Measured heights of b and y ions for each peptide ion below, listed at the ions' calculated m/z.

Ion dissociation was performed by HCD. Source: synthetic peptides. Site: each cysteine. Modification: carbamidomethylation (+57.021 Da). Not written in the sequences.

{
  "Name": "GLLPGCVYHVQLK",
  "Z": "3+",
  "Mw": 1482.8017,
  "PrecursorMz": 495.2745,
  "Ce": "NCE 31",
  "mz_array": [147.113, 171.113, 244.166, 260.197, 284.197, 312.695, 388.255, 443.761, 487.324, 523.776, 552.287, 600.813, 624.383, 657.355, 669.355, 787.446, 860.433, 886.515, 1046.545, 1103.567, 1200.619],
  "intensity_array": [24, 49, 1, 13, 9, 2, 9, 1, 18, 5, 24, 100, 15, 12, 1, 20, 1, 8, 5, 10, 1],
  "ion": ["y1", "b2", "y4^2+", "y2", "b3", "y5^2+", "y3", "y7^2+", "y4", "y8^2+", "y9^2+", "y10^2+", "y5", "y11^2+", "b12^2+", "y6", "b8", "y7", "y8", "y9", "y10"]
}

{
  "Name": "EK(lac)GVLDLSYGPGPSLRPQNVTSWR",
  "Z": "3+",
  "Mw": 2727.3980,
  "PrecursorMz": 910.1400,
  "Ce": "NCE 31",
  "mz_array": [175.119, 330.166, 387.187, 448.230, 486.256, 549.278, 599.340, 616.314, 628.847, 648.346, 714.367, 720.889, 749.400, 762.389, 797.926, 826.437, 827.451, 890.448, 907.968, 951.484, 987.501, 1008.026, 1065.540, 1122.082, 1171.616, 1200.127],
  "intensity_array": [58, 55, 53, 2, 16, 2, 6, 6, 4, 12, 11, 7, 10, 3, 33, 57, 20, 4, 24, 100, 19, 64, 57, 94, 7, 79],
  "ion": ["y1", "b2", "b3", "y3", "b4", "y4", "b5", "b11^2+", "y10^2+", "y5", "b6", "y12^2+", "y13^2+", "y6", "y14^2+", "y15^2+", "b7", "y7", "y16^2+", "y17^2+", "y8", "y18^2+", "y19^2+", "y20^2+", "y21^2+", "y22^2+"]
}

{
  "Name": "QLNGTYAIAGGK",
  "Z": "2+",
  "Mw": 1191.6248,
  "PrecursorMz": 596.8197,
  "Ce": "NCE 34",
  "mz_array": [147.113, 204.134, 242.150, 261.156, 332.193, 356.193, 413.214, 445.277, 516.314, 677.325, 679.377, 780.425, 837.446, 951.489, 989.505, 1064.573],
  "intensity_array": [23, 26, 20, 59, 100, 4, 2, 38, 54, 4, 65, 18, 44, 76, 4, 9],
  "ion": ["y1", "y2", "b2", "y3", "y4", "b3", "b4", "y5", "y6", "b6", "y7", "y8", "y9", "y10", "b10", "y11"]
}

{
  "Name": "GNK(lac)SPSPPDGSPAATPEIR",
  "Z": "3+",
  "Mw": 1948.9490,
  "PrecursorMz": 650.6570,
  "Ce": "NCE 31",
  "mz_array": [172.072, 175.119, 209.126, 288.203, 372.188, 417.246, 419.209, 427.740, 459.220, 514.298, 556.273, 557.280, 597.275, 643.305, 654.333, 686.383, 740.357, 757.420, 854.473, 998.527, 1096.491, 1113.553, 1210.606],
  "intensity_array": [2, 100, 5, 80, 48, 3, 5, 85, 20, 35, 2, 19, 2, 2, 85, 25, 11, 37, 91, 3, 5, 2, 14],
  "ion": ["b2", "y1", "y3^2+", "y2", "b3", "y3", "b8^2+", "y8^2+", "b4", "y4", "b5", "y11^2+", "b12^2+", "b6", "y13^2+", "y6", "b7", "y7", "y8", "y10", "b11", "y11", "y12"]
}

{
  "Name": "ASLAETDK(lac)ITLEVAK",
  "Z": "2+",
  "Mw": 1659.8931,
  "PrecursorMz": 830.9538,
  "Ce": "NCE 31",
  "mz_array": [147.113, 159.076, 218.150, 272.160, 317.218, 343.198, 446.261, 487.300, 501.261, 559.345, 595.337, 659.859, 660.393, 688.315, 695.377, 773.477, 795.435, 973.593, 1088.620, 1189.667, 1318.710, 1389.747, 1443.758],
  "intensity_array": [22, 50, 79, 100, 35, 44, 49, 7, 13, 30, 16, 6, 66, 11, 12, 43, 9, 3, 55, 98, 26, 31, 3],
  "ion": ["y1", "b2", "y2", "b3", "y3", "b4", "y4", "y8^2+", "b9^2+", "y5", "y10^2+", "y11^2+", "y6", "b7", "y12^2+", "y7", "y14^2+", "y8", "y9", "y10", "y11", "y12", "b13"]
}

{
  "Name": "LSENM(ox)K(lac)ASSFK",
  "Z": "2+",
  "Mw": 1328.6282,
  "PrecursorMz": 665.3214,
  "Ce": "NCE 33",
  "mz_array": [147.113, 201.123, 270.145, 294.181, 381.213, 443.721, 444.209, 468.245, 500.742, 539.282, 565.263, 591.244, 608.779, 739.398, 791.360, 886.434, 1000.477, 1129.519, 1216.551],
  "intensity_array": [46, 40, 3, 39, 50, 11, 6, 100, 28, 98, 4, 10, 10, 78, 2, 41, 69, 38, 47],
  "ion": ["y1", "b2", "y5^2+", "y2", "y3", "y7^2+", "b4", "y4", "y8^2+", "y5", "y9^2+", "b5", "y10^2+", "y6", "b6", "y7", "y8", "y9", "y10"]
}

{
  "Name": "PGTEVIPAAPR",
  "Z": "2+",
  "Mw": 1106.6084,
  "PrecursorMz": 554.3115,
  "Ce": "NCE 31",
  "mz_array": [155.081, 175.119, 256.129, 385.172, 484.240, 511.299, 597.324, 624.383, 694.377, 723.451, 852.494, 933.504, 953.541, 1010.563],
  "intensity_array": [30, 14, 19, 27, 25, 100, 5, 39, 1, 24, 15, 1, 16, 12],
  "ion": ["b2", "y1", "b3", "b4", "b5", "y5", "b6", "y6", "b7", "y7", "y8", "b10", "y9", "y10"]
}